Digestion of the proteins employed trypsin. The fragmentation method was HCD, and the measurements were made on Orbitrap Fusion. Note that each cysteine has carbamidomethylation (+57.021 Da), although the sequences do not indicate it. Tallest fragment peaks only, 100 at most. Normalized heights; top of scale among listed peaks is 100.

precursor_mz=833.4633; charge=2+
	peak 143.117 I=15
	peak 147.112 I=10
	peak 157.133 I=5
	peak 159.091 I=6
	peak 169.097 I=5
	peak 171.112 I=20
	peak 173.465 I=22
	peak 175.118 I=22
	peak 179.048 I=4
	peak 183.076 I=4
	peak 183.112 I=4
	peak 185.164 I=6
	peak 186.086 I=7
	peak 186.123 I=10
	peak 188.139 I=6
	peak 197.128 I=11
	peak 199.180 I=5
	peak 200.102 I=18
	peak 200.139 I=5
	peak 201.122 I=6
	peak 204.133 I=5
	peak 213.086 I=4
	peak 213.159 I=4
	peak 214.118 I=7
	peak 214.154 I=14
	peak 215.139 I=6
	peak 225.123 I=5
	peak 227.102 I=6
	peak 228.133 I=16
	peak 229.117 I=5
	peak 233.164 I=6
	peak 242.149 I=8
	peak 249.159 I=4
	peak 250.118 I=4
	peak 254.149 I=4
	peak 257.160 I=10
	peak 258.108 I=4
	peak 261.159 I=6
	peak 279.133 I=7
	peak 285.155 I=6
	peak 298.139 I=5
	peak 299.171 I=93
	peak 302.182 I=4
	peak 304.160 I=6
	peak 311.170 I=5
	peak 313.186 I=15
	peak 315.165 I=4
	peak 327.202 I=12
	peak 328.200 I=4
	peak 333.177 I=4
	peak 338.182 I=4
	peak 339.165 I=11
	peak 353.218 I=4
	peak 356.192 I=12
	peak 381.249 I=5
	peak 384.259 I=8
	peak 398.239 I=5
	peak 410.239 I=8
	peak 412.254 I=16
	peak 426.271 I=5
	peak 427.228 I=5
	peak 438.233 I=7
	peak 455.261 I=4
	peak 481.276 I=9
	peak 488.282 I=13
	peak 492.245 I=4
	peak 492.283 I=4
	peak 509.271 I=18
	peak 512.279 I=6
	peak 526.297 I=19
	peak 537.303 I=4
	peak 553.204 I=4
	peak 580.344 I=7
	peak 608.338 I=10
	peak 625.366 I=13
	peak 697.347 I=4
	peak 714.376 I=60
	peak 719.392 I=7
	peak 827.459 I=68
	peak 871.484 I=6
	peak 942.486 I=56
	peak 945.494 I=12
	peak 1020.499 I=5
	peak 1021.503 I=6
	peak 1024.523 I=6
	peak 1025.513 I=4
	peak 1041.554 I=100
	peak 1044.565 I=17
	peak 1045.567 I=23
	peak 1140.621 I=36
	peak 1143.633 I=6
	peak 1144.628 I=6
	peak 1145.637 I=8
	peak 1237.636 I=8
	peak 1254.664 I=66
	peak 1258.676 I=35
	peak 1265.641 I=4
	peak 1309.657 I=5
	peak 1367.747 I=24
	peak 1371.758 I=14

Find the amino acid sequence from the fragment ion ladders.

Neutral precursor mass: 1664.912 Da, from m/z 833.4633 at charge 2+.

y series, C-terminal residue first, counted from water plus a proton (19.018):
y1 175.118: +156.100 = R
y2 304.160: +129.042 = E
y4 488.282: +184.122 = a mass that would fit A + L/I
y6 714.376: +226.094 = a mass that would fit E + P
y7 827.459: +113.083 = L/I
y8 942.486: +115.027 = D
y9 1041.554: +99.068 = V
y10 1140.621: +99.067 = V
y11 1254.664: +114.043 = N
y12 1367.747: +113.083 = L/I
Gap between the last y ion and the whole peptide (MH+): 298.17 = residues left unassigned

b ions, from the N-terminus, starting at a proton (1.007):
b2 171.112: +170.105 = a mass that would fit A + V, or G + L/I
b3 299.171: +128.059 = Q
b4 412.254: +113.083 = L/I
b5 526.297: +114.043 = N
b6 625.366: +99.069 = V

Putting the steps together: <gap 170.105>QLNVVDL<gap 226.094><gap 184.122>ER. This is not a full sequence. L is written for L/I.

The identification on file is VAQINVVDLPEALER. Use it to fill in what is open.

Gap 170.105 -> VA (170.106)
Gap 226.094 -> PE (226.095)
Gap 184.122 -> AL (184.121)
Peptide mass: 1664.910 Da (calculated).

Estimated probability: 99%
What each peak is:
143.117  a2
171.112  b2
175.118  y1
186.123  internal-NV-CO
200.102  internal-AQ
200.139  internal-IN-CO
201.122  internal-DL-CO
214.118  internal-NV
214.154  internal-QI-CO
227.102  internal-PE
228.133  internal-IN
229.117  internal-DL
242.149  internal-QI
298.139  internal-PEA
299.171  b3
304.160  y2
313.186  internal-AQI
327.202  internal-INV
356.192  internal-QIN
384.259  a4
412.254  b4
426.271  internal-INVV
427.228  internal-AQIN
455.261  internal-QINV
488.282  y4
509.271  b5-NH3
512.279  y9-H2O++
526.297  b5
608.338  b6-NH3
625.366  b6
697.347  y6-NH3
714.376  y6
827.459  y7
942.486  y8
1024.523  y9-NH3
1041.554  y9
1140.621  y10
1237.636  y11-NH3
1254.664  y11
1367.747  y12